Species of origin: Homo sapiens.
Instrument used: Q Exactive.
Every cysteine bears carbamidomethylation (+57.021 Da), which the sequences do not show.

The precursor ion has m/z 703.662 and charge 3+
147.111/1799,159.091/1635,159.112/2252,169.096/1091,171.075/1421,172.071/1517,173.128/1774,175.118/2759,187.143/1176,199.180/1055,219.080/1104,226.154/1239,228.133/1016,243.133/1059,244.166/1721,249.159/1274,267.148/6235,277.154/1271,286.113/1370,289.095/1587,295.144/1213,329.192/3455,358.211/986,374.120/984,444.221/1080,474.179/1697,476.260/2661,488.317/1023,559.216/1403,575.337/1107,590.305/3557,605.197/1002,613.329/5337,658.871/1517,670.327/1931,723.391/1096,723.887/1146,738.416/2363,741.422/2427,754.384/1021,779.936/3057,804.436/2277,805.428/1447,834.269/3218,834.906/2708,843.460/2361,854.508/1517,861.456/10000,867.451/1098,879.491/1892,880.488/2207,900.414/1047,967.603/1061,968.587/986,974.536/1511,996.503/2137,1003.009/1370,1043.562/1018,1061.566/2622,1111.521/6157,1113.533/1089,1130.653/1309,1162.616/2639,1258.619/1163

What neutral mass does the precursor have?
Take the m/z, subtract 1.00728, multiply what remains by 3, and you get 2107.964 Da.

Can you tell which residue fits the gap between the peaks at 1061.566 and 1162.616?
The distance between the peaks is 101.050, which fits the residue mass of threonine (T), 101.048.

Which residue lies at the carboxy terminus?
Arginine, R.

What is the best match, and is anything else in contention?
  CQGSGDDNLTSLGTLNFPGR 99%

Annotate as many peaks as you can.
- y1 +R, 175.118
- y3 +PG, 329.192
- y4 +F, 476.260
- y5 +N, 590.305
- y7 +TL, 804.436
- y8 +G, 861.456
- y9 +L, 974.536
- y10 +S, 1061.566
- y11 +T, 1162.616
- b2 +CQ, 289.095
- b6, 605.197
- b8 +DN, 834.269
- y10-H2O, 1043.562
- y7 M+1, 805.428

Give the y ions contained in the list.
y1, y3, y4, y5, y7, y8, y9, y10 and y11.

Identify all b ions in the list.
b2, b6 and b8.

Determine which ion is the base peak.
Assignment for m/z 861.456: y8, i.e. the last 8 residues (GTLNFPGR), charge 1+.

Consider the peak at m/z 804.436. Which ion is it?
m/z: 804.436 | Ion: y7 | Description: the last 7 residues (TLNFPGR), charge 1+